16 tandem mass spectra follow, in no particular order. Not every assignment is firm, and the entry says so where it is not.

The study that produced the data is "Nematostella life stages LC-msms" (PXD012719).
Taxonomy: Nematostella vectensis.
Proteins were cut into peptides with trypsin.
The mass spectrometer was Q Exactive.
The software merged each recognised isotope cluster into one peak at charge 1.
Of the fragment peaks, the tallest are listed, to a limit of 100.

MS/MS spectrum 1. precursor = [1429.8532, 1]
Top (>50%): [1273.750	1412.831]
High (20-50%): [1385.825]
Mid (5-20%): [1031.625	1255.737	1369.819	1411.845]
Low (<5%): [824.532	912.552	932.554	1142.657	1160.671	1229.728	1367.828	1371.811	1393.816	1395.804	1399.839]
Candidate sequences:
  LREVPVLSTLFR (90%)
Mods: none | Backbone bonds with an ion: 4 of 11
Explained peaks: 932.554 (y8+), 1031.625 (y9+ +V), 1160.671 (y10+ +E), 1255.737 (b11+), 1142.657 (y10-H2O+), 1411.845 (p-H2O+), 1412.831 (p-NH3+)

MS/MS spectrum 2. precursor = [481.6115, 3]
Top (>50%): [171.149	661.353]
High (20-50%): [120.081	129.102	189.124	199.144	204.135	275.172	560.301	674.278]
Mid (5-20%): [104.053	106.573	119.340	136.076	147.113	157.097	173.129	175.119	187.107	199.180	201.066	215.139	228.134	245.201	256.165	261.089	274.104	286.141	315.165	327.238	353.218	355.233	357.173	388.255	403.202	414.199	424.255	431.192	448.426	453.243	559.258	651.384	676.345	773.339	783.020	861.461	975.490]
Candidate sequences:
  VVGVLNSLTGDLAGK (99%)
Mods: none | Backbone bonds with an ion: 10 of 14
Explained peaks: 147.113 (y1+ +K), 204.135 (y2+ +G), 275.172 (y3+ +A), 388.255 (y4+ +L), 560.301 (y6+ +GD), 661.353 (y7+ +T), 861.461 (y9+ +SL), 199.144 (b2+ +VV), 256.165 (b3+ +G), 355.233 (b4+ +V), 129.102 (y1-H2O+), 187.107 (y2-NH3+), 651.384 (b7-H2O+), 171.149 (a2+), 327.238 (a4+), 157.097 (internal VG), 215.139 (internal LT), 228.134 (internal LN), 274.104 (internal TGD), 286.141 (internal GDL), 315.165 (internal LNS), 357.173 (internal GDLA)

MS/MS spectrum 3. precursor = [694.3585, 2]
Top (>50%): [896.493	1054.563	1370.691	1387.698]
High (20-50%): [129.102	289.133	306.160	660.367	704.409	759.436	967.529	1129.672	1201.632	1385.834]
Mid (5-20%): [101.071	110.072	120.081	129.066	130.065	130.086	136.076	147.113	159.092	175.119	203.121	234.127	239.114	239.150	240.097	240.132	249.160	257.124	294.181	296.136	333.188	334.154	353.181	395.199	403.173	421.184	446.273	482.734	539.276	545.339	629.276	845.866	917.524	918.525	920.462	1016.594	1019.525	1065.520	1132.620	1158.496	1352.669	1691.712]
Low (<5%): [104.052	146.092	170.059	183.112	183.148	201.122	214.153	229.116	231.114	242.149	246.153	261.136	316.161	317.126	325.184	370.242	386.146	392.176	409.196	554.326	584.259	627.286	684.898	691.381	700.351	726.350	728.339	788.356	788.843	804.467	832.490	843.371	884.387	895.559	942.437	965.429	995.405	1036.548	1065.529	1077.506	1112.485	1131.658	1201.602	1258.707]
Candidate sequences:
  WFSAHVDVIGTR (99%)
Mods: none | Backbone bonds with an ion: 10 of 11
Explained peaks: 175.119 (y1+ +R), 333.188 (y3+ +GT), 446.273 (y4+ +I), 545.339 (y5+ +V), 660.367 (y6+ +D), 759.436 (y7+ +V), 896.493 (y8+ +H), 967.529 (y9+ +A), 1054.563 (y10+ +S), 1201.632 (y11+ +F), 334.154 (b2+ +WF), 421.184 (b3+ +S), 629.276 (b5+ +AH), 728.339 (b6+ +V), 843.371 (b7+ +D), 942.437 (b8+ +V), 316.161 (y3-NH3+), 1036.548 (y10-H2O+), 403.173 (b3-H2O+), 306.160 (a2+), 700.351 (a6+), 296.136 (internal SAH), 110.072 (H immonium), 120.081 (F immonium), 159.092 (W immonium)

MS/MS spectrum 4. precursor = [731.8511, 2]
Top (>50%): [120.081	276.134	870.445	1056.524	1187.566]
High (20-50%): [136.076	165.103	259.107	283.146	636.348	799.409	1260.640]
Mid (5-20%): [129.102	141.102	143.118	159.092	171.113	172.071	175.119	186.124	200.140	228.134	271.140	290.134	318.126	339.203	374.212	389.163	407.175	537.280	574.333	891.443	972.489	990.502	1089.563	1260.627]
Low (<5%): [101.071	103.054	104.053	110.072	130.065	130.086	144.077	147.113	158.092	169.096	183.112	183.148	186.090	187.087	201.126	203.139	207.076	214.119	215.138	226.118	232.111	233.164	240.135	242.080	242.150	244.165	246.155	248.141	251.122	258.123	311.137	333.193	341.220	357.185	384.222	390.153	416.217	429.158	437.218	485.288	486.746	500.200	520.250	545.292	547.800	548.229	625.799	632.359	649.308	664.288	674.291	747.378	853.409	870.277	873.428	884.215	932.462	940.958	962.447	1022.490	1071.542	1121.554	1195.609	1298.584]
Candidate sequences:
  FQMWAYVYQAR (99%)
Mods: none | Backbone bonds with an ion: 9 of 10
Explained peaks: 175.119 (y1+ +R), 246.155 (y2+ +A), 374.212 (y3+ +Q), 537.280 (y4+ +Y), 636.348 (y5+ +V), 799.409 (y6+ +Y), 870.445 (y7+ +A), 1056.524 (y8+ +W), 1187.566 (y9+ +M), 276.134 (b2+ +FQ), 407.175 (b3+ +M), 664.288 (b5+ +WA), 158.092 (y1-NH3+), 357.185 (y3-NH3+), 520.250 (y4-NH3+), 853.409 (y7-NH3+), 1298.584 (y10-NH3+), 258.123 (b2-H2O+), 259.107 (b2-NH3+), 389.163 (b3-H2O+), 390.153 (b3-NH3+), 248.141 (a2+), 290.134 (internal MW-CO), 318.126 (internal MW), 101.071 (Q immonium), 104.053 (M immonium), 120.081 (F immonium), 136.076 (Y immonium), 159.092 (W immonium)

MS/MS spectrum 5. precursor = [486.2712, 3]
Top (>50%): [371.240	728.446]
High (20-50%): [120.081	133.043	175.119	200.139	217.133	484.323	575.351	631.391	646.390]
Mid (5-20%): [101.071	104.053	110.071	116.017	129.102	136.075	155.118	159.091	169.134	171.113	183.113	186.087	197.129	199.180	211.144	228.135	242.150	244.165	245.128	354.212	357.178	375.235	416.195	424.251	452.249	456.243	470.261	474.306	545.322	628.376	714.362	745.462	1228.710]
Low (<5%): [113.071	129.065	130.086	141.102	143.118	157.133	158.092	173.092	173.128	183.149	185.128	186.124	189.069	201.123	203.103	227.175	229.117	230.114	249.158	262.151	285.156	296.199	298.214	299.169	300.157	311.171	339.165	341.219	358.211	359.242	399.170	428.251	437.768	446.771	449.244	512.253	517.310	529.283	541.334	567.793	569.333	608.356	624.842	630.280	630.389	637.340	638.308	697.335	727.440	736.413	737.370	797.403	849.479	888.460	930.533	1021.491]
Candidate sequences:
  LGALDVC[Carbamidomethyl]PFIPVR (98%)
Mods: carbamidomethylation on C7 | Backbone bonds with an ion: 9 of 12
Explained peaks: 175.119 (y1+ +R), 371.240 (y3+ +PV), 186.124 (y3++), 484.323 (y4+ +I), 631.391 (y5+ +F), 728.446 (y6+ +P), 171.113 (b2+ +LG), 242.150 (b3+ +A), 470.261 (b5+ +LD), 569.333 (b6+ +V), 158.092 (y1-NH3+), 354.212 (y3-NH3+), 452.249 (b5-H2O+), 143.118 (a2+), 541.334 (a6+), 300.157 (internal ALD), 357.178 (internal GALD), 358.211 (internal PFI), 120.081 (F immonium), 133.043 (C(cam) immonium)

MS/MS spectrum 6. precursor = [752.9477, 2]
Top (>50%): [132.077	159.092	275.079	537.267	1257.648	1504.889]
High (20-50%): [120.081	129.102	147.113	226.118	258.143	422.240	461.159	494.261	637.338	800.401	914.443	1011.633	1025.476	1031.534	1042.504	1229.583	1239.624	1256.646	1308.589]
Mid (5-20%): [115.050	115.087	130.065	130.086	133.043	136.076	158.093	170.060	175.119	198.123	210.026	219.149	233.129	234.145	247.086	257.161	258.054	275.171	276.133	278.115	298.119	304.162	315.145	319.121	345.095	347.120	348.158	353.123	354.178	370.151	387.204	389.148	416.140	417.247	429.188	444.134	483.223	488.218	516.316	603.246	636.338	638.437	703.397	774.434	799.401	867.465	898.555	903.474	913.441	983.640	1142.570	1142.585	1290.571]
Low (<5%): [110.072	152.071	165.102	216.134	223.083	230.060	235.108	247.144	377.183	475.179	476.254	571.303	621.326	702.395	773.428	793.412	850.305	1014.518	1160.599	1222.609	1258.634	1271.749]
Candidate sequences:
  RIVGVIPYLPYSK (90%)
Mods: none | Backbone bonds with an ion: 5 of 12
Explained peaks: 147.113 (y1+ +K), 234.145 (y2+ +S), 494.261 (y4+ +PY), 867.465 (y7+ +PYL), 638.437 (b6+), 898.555 (b8+ +PY), 1011.633 (b9+ +L), 1271.749 (b11+ +PY), 129.102 (y1-H2O+), 130.086 (y1-NH3+), 216.134 (y2-H2O+), 476.254 (y4-H2O+), 983.640 (a9+), 1504.889 (p+), 136.076 (Y immonium)

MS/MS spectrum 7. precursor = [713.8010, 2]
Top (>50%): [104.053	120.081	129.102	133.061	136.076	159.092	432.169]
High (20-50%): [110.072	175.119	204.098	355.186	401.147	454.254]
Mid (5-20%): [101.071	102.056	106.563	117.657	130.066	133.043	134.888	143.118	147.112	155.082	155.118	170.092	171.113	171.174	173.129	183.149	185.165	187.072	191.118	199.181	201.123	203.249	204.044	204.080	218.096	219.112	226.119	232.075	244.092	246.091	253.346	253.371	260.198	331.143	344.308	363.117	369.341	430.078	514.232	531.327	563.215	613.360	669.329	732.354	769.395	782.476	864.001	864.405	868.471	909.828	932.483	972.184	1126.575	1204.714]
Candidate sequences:
  NMWMPMGDIFAN (90%)
Mods: none | Backbone bonds with an ion: 5 of 11
Explained peaks: 133.061 (y1+ +N), 204.098 (y2+ +A), 864.405 (y8+), 246.091 (b2+ +NM), 432.169 (b3+ +W), 563.215 (b4+ +M), 187.072 (y2-NH3+), 218.096 (a2+), 401.147 (internal PMGD), 514.232 (internal PMGDI), 104.053 (M immonium), 120.081 (F immonium), 159.092 (W immonium)

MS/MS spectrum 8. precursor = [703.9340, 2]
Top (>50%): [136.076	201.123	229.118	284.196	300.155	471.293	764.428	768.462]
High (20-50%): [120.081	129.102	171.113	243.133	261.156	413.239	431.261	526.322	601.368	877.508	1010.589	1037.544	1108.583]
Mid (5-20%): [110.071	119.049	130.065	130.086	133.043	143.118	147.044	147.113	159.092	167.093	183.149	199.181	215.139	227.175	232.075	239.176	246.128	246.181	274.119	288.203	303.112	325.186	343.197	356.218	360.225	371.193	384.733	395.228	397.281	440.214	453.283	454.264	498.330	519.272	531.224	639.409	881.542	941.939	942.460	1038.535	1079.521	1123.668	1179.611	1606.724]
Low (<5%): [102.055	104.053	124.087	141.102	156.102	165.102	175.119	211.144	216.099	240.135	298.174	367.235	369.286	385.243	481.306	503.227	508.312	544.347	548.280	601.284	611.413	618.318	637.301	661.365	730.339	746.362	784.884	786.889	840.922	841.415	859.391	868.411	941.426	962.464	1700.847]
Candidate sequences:
  GILIEIPSIPINK (99%)
Mods: none | Backbone bonds with an ion: 8 of 12
Explained peaks: 147.113 (y1+ +K), 261.156 (y2+ +N), 471.293 (y4+ +PI), 768.462 (y7+ +PSI), 384.733 (y7++), 881.542 (y8+ +I), 1010.589 (y9+ +E), 1123.668 (y10+ +I), 171.113 (b2+ +GI), 284.196 (b3+ +L), 397.281 (b4+ +I), 526.322 (b5+ +E), 639.409 (b6+ +I), 129.102 (y1-H2O+), 130.086 (y1-NH3+), 453.283 (y4-H2O+), 454.264 (y4-NH3+), 508.312 (b5-H2O+), 143.118 (a2+), 369.286 (a4+), 498.330 (a5+), 611.413 (a6+), 298.174 (internal IPS), 325.186 (internal PIN), 356.218 (internal LIE), 395.228 (internal PSIP), 102.055 (E immonium)

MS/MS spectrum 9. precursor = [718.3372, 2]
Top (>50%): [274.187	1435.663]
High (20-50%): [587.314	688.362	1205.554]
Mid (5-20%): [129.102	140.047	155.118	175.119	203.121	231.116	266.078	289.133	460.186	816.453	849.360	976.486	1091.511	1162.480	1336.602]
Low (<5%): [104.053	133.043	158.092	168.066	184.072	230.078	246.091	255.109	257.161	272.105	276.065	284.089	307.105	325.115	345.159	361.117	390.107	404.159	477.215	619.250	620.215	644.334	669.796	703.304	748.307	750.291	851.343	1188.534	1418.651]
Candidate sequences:
  VMNDC[Carbamidomethyl]KTPTDVR (99%)
Mods: carbamidomethylation on C5 | Backbone bonds with an ion: 9 of 11
Explained peaks: 175.119 (y1+ +R), 274.187 (y2+ +V), 587.314 (y5+ +PTD), 688.362 (y6+ +T), 816.453 (y7+ +K), 976.486 (y8+ +C[Carbamidomethyl]), 1091.511 (y9+ +D), 1205.554 (y10+ +N), 1336.602 (y11+ +M), 231.116 (b2+ +VM), 345.159 (b3+ +N), 460.186 (b4+ +D), 620.215 (b5+ +C[Carbamidomethyl]), 748.307 (b6+ +K), 849.360 (b7+ +T), 1162.480 (b10+ +PTD), 158.092 (y1-NH3+), 257.161 (y2-NH3+), 1188.534 (y10-NH3+), 203.121 (a2+), 1435.663 (p+), 230.078 (internal ND), 246.091 (internal MN), 276.065 (internal DC[Carbamidomethyl]), 289.133 (internal C[Carbamidomethyl]K), 361.117 (internal MND), 390.107 (internal NDC[Carbamidomethyl]), 404.159 (internal DC[Carbamidomethyl]K), 104.053 (M immonium), 133.043 (C(cam) immonium)

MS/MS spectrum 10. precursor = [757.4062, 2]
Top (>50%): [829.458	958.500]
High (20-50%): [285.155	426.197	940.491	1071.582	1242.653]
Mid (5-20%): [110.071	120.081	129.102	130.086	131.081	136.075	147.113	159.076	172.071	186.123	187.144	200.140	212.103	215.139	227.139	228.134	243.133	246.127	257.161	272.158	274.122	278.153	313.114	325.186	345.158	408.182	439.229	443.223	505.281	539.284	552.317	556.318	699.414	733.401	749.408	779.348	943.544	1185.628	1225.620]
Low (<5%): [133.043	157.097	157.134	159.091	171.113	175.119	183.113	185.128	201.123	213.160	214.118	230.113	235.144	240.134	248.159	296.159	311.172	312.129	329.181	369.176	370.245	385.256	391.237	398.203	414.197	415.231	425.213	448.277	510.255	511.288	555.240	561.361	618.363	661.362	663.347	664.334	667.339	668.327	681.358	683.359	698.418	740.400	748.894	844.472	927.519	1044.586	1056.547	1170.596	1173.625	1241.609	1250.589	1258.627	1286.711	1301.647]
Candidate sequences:
  SAIGNIEPNINLMK (99%)
Mods: none | Backbone bonds with an ion: 11 of 13
Explained peaks: 147.113 (y1+ +K), 278.153 (y2+ +M), 391.237 (y3+ +L), 505.281 (y4+ +N), 618.363 (y5+ +I), 829.458 (y7+ +PN), 415.231 (y7++), 958.500 (y8+ +E), 1071.582 (y9+ +I), 1185.628 (y10+ +N), 1242.653 (y11+ +G), 159.076 (b2+ +SA), 272.158 (b3+ +I), 329.181 (b4+ +G), 443.223 (b5+ +N), 129.102 (y1-H2O+), 130.086 (y1-NH3+), 940.491 (y8-H2O+), 1225.620 (y11-NH3+), 311.172 (b4-H2O+), 425.213 (b5-H2O+), 426.197 (b5-NH3+), 539.284 (b6-NH3+), 667.339 (b7-H2O+), 668.327 (b7-NH3+), 131.081 (a2+), 748.894 (p-NH3++), 157.134 (internal AI-CO), 171.113 (internal IG), 172.071 (internal GN), 185.128 (internal AI), 200.140 (internal NI-CO), 212.103 (internal PN), 215.139 (internal IE-CO), 228.134 (internal NI), 243.133 (internal IE), 285.155 (internal IGN), 325.186 (internal PNI), 414.197 (internal GNIE), 439.229 (internal PNIN), 552.317 (internal PNINL)

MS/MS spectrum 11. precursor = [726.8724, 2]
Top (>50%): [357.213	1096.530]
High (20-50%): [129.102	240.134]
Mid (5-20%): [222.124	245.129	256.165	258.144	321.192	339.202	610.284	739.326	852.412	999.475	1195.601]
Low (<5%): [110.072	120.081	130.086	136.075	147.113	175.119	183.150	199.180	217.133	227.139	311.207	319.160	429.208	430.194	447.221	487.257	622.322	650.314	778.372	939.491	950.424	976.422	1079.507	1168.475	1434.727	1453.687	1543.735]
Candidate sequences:
  EKVPFIEYQGDK (99%)
Mods: none | Backbone bonds with an ion: 9 of 11
Explained peaks: 147.113 (y1+ +K), 319.160 (y3+ +GD), 447.221 (y4+ +Q), 610.284 (y5+ +Y), 739.326 (y6+ +E), 852.412 (y7+ +I), 999.475 (y8+ +F), 1096.530 (y9+ +P), 1195.601 (y10+ +V), 258.144 (b2+ +EK), 357.213 (b3+ +V), 129.102 (y1-H2O+), 130.086 (y1-NH3+), 429.208 (y4-H2O+), 430.194 (y4-NH3+), 1079.507 (y9-NH3+), 240.134 (b2-H2O+), 339.202 (b3-H2O+), 217.133 (internal PF-CO), 245.129 (internal PF), 487.257 (internal PFIE), 650.314 (internal PFIEY), 778.372 (internal PFIEYQ), 120.081 (F immonium), 136.075 (Y immonium)

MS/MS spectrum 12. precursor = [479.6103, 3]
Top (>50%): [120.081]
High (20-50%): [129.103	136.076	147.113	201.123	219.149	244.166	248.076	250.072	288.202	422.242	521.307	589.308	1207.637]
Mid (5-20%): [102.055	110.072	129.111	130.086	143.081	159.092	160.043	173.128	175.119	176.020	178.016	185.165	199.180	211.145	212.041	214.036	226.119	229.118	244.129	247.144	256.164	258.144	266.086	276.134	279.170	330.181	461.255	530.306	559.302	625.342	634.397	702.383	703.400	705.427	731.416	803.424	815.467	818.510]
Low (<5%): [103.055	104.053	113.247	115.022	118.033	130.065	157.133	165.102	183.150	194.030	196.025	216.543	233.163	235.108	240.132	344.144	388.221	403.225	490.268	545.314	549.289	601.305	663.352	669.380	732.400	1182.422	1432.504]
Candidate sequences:
  VFDKEIALVFQK (99%)
Mods: none | Backbone bonds with an ion: 9 of 11
Explained peaks: 147.113 (y1+ +K), 422.242 (y3+ +FQ), 521.307 (y4+ +V), 634.397 (y5+ +L), 705.427 (y6+ +A), 818.510 (y7+ +I), 669.380 (y11++), 247.144 (b2+ +VF), 490.268 (b4+ +DK), 732.400 (b6+ +EI), 803.424 (b7+ +A), 129.103 (y1-H2O+), 130.086 (y1-NH3+), 258.144 (y2-NH3+), 601.305 (b5-H2O+), 219.149 (a2+), 102.055 (E immonium), 120.081 (F immonium)

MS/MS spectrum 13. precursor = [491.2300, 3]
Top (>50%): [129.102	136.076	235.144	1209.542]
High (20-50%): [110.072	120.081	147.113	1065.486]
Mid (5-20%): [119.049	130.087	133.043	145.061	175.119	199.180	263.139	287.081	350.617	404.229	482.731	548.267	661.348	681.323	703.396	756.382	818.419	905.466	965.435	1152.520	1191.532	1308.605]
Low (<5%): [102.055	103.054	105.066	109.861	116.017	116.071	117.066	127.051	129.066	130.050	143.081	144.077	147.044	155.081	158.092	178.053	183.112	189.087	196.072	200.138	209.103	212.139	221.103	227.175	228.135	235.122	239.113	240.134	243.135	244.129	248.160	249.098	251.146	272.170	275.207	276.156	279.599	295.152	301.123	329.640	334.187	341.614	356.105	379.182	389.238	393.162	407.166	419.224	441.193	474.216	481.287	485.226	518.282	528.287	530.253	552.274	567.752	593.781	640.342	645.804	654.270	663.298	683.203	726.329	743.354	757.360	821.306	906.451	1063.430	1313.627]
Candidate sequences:
  YVGSC[Carbamidomethyl]SDGKELEK (99%)
Mods: carbamidomethylation on C5 | Backbone bonds with an ion: 11 of 12
Explained peaks: 147.113 (y1+ +K), 276.156 (y2+ +E), 389.238 (y3+ +L), 518.282 (y4+ +E), 703.396 (y6+ +GK), 818.419 (y7+ +D), 905.466 (y8+ +S), 1065.486 (y9+ +C[Carbamidomethyl]), 1152.520 (y10+ +S), 1209.542 (y11+ +G), 1308.605 (y12+ +V), 263.139 (b2+ +YV), 129.102 (y1-H2O+), 130.087 (y1-NH3+), 567.752 (y10-H2O++), 1191.532 (y11-H2O+), 645.804 (y12-H2O++), 235.144 (a2+), 485.226 (p-H2O+++), 117.066 (internal GS-CO), 127.051 (internal GS-H2O), 145.061 (internal GS), 243.135 (internal EL), 244.129 (internal VGS), 102.055 (E immonium), 133.043 (C(cam) immonium), 136.076 (Y immonium)

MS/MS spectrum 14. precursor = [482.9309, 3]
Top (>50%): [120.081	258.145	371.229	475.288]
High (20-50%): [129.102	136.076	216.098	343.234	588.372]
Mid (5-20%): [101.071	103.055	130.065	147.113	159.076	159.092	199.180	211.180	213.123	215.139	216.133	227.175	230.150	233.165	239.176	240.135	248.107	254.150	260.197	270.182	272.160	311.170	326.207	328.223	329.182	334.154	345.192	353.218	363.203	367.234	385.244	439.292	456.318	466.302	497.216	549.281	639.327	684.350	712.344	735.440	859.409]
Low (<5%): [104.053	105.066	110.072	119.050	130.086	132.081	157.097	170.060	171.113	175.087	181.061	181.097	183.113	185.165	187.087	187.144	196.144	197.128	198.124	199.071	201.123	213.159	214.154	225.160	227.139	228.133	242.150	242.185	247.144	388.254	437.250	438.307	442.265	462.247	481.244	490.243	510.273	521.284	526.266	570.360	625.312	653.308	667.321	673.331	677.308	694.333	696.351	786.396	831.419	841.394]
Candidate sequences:
  SKFWYFISQLK (99%)
Mods: none | Backbone bonds with an ion: 9 of 10
Explained peaks: 147.113 (y1+ +K), 260.197 (y2+ +L), 388.254 (y3+ +Q), 475.288 (y4+ +S), 588.372 (y5+ +I), 735.440 (y6+ +F), 216.133 (b2+ +SK), 363.203 (b3+ +F), 549.281 (b4+ +W), 712.344 (b5+ +Y), 859.409 (b6+ +F), 129.102 (y1-H2O+), 130.086 (y1-NH3+), 242.185 (y2-H2O+), 371.229 (y3-NH3+), 570.360 (y5-H2O+), 198.124 (b2-H2O+), 345.192 (b3-H2O+), 694.333 (b5-H2O+), 521.284 (a4+), 684.350 (a5+), 831.419 (a6+), 183.113 (internal IS-H2O), 201.123 (internal IS), 214.154 (internal QL-CO), 216.098 (internal SQ), 242.150 (internal QL), 311.170 (internal ISQ-H2O), 329.182 (internal ISQ), 334.154 (internal FW), 442.265 (internal ISQL), 462.247 (internal KFW), 497.216 (internal FWY), 625.312 (internal KFWY), 101.071 (Q immonium), 120.081 (F immonium), 136.076 (Y immonium), 159.092 (W immonium)

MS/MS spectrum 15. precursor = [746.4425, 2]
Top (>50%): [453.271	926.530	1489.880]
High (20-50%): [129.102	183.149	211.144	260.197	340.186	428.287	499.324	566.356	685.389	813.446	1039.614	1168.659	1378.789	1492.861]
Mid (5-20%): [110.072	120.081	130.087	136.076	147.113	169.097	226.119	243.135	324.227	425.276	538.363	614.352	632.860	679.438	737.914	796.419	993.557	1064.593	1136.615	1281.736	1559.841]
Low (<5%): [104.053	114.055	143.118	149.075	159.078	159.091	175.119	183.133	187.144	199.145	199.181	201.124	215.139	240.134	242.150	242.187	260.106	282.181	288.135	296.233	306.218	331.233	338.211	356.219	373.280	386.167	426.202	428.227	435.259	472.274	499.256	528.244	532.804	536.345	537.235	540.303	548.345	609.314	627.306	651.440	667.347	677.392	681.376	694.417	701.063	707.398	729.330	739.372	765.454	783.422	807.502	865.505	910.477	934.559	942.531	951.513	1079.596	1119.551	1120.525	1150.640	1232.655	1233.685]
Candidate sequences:
  LPIEILQADAPAIK (99%)
Mods: none | Backbone bonds with an ion: 13 of 13
Explained peaks: 147.113 (y1+ +K), 260.197 (y2+ +I), 331.233 (y3+ +A), 428.287 (y4+ +P), 499.324 (y5+ +A), 614.352 (y6+ +D), 685.389 (y7+ +A), 813.446 (y8+ +Q), 926.530 (y9+ +L), 1039.614 (y10+ +I), 1168.659 (y11+ +E), 1281.736 (y12+ +I), 1378.789 (y13+ +P), 211.144 (b2+ +LP), 324.227 (b3+ +I), 453.271 (b4+ +E), 566.356 (b5+ +I), 679.438 (b6+ +L), 807.502 (b7+ +Q), 993.557 (b9+ +AD), 1064.593 (b10+ +A), 129.102 (y1-H2O+), 130.087 (y1-NH3+), 242.187 (y2-H2O+), 796.419 (y8-NH3+), 1150.640 (y11-H2O+), 632.860 (y12-NH3++), 306.218 (b3-H2O+), 435.259 (b4-H2O+), 548.345 (b5-H2O+), 183.149 (a2+), 296.233 (a3+), 425.276 (a4+), 538.363 (a5+), 651.440 (a6+), 169.097 (internal AP), 215.139 (internal IE-CO), 240.134 (internal APA), 242.150 (internal LQ), 243.135 (internal IE), 282.181 (internal PAI), 340.186 (internal PIE), 356.219 (internal IEI), 386.167 (internal QADA), 694.417 (internal PIEILQ)

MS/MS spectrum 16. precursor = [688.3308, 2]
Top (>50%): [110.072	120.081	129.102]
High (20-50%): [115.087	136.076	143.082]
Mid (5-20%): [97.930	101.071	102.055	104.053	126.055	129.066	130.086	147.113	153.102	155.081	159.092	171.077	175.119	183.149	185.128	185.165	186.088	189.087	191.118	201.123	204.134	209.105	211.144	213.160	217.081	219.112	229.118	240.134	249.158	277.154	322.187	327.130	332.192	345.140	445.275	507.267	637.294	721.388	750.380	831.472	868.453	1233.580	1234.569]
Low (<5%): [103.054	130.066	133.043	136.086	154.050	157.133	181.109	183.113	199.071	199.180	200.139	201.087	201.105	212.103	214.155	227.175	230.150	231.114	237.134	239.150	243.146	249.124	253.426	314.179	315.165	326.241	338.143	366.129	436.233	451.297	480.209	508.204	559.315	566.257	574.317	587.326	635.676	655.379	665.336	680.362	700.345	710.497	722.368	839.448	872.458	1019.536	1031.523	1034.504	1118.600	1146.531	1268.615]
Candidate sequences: unidentified